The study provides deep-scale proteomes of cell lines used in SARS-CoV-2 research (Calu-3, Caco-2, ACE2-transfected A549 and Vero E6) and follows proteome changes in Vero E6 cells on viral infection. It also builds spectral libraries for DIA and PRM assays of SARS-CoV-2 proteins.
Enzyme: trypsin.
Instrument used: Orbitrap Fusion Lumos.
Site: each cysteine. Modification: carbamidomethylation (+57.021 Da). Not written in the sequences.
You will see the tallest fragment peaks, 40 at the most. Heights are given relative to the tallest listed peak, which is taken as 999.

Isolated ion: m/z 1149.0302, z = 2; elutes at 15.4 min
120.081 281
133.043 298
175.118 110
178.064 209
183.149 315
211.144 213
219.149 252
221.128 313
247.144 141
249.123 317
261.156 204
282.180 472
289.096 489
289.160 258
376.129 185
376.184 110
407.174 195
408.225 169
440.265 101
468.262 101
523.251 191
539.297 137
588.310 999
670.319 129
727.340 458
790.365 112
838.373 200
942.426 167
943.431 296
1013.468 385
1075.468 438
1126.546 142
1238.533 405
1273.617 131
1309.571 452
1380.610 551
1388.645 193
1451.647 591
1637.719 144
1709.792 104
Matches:
- FVCQSSSIDFLASQGFDFNK [99%]
Mods: only the fixed ones | Precursor error: -0.5 ppm | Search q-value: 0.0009 | Observed mass: 2296.046 Da
Ion assignments:
120.081 imm F
133.043 imm C(cam)
219.149 a2
247.144 b2
261.156 y2
376.129 internal CQS
376.184 internal IDF
407.174 b3
408.225 y3
523.251 y4
670.319 y5
727.340 y6
838.373 y7-NH3
942.426 y8
1013.468 y9
1126.546 y10
1273.617 y11
1388.645 y12